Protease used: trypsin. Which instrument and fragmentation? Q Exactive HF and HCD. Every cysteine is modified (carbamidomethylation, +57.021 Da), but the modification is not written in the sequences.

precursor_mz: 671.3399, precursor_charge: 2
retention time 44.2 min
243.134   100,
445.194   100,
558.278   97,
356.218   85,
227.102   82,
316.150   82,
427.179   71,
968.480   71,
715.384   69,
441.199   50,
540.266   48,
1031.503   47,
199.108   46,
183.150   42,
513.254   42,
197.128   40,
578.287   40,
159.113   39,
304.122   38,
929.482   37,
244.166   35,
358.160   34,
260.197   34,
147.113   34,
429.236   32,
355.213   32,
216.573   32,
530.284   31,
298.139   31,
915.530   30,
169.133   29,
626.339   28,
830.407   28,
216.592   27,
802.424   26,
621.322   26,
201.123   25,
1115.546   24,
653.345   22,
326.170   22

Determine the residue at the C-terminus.
K = lysine.

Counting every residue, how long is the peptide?
13 residues in total.

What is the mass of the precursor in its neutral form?
Computed: 1340.665 Da. Method: (m/z − 1.00728) × 2.

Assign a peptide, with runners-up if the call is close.
1. SVPEVDPAATMPK, 99%

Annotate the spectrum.
147.113 is y1, 244.166 is y2, 715.384 is y7, 830.407 is y8, 929.482 is y9, 578.287 is y11++, 159.113 is a2